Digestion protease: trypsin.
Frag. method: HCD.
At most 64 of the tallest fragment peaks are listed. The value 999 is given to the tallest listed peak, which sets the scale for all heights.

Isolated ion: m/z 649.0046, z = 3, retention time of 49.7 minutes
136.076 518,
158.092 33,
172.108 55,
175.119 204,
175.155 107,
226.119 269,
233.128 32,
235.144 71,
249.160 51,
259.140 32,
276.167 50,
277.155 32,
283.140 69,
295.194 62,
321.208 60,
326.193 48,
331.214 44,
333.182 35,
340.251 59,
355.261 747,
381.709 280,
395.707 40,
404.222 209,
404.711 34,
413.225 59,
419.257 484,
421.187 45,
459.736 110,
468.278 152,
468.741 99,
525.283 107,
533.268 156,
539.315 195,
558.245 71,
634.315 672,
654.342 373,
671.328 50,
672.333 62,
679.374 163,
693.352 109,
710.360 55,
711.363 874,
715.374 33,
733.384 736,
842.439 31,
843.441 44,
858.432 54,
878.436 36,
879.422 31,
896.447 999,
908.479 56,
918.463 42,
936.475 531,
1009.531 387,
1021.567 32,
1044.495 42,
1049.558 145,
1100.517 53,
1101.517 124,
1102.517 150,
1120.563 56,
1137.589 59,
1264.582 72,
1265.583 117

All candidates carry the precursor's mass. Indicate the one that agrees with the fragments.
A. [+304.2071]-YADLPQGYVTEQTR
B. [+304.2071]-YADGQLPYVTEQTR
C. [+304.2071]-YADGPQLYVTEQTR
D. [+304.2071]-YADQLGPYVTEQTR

C fits best.

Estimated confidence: very strong
Peak labels: 136.076 is Y immonium | 158.092 is y(1)-NH3 | 175.119 is y(1) | 226.119 is internal PQ | 249.160 is internal LY-CO | 259.140 is y(2)-NH3 | 276.167 is y(2) | 277.155 is internal LY | 283.140 is internal GPQ | 404.222 is y(3) | 468.278 is b(1) | 533.268 is y(4) | 539.315 is b(2) | 634.315 is y(5) | 654.342 is b(3) | 693.352 is b(4)-H2O | 711.363 is b(4) | 715.374 is y(6)-H2O | 733.384 is y(6) | 878.436 is y(7)-H2O | 879.422 is y(7)-NH3 | 896.447 is y(7) | 908.479 is a(6) | 918.463 is b(6)-H2O | 936.475 is b(6) | 1009.531 is y(8) | 1021.567 is a(7) | 1049.558 is b(7) | 1120.563 is y(9)-NH3 | 1137.589 is y(9)